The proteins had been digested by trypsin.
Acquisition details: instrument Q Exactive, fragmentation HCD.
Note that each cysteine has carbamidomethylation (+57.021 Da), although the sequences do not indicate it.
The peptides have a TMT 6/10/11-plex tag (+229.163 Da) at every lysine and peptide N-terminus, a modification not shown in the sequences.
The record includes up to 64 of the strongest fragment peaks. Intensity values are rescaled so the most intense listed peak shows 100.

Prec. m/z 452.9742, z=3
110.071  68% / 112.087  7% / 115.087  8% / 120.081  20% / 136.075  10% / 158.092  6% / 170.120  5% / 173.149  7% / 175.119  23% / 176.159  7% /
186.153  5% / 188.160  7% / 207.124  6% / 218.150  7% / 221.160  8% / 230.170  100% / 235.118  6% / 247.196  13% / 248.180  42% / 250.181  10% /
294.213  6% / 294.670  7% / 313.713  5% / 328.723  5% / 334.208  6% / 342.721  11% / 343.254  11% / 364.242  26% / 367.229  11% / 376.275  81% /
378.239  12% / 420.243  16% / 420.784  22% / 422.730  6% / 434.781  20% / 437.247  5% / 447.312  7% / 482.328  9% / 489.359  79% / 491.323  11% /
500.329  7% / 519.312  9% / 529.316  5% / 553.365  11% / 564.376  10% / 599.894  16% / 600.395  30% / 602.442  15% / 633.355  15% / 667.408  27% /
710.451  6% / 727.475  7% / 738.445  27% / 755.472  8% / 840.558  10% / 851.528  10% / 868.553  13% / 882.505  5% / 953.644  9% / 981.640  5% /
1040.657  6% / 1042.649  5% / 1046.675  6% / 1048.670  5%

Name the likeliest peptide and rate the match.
{"LRANALIK": "99%"}

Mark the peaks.
112.09 is imm(R-NH3); 230.17 is tag ion; 250.18 is b2^2+; 334.21 is b4-NH3^2+; 342.72 is b4^2+; 343.25 is b1; 376.28 is y1; 378.24 is b5^2+; 434.78 is b6^2+; 482.33 is b2-NH3; 489.36 is y2; 491.32 is b7^2+; 553.37 is b3-NH3; 602.44 is y3; 667.41 is b4-NH3; 727.48 is a5; 738.45 is b5-NH3; 755.47 is b5; 840.56 is a6; 851.53 is b6-NH3; 868.55 is b6; 953.64 is a7; 981.64 is b7

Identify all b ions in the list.
b1, b2, b4, b5, b6 and b7.

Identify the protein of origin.
Mitochondrial import receptor subunit TOM70 (Tomm70, Q9CZW5), residues 368 to 375; the same sequence is also encoded elsewhere (other genes: 1).

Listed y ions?
y1, y2 and y3.

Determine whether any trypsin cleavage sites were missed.
Yes; the enzyme missed 1, after R2.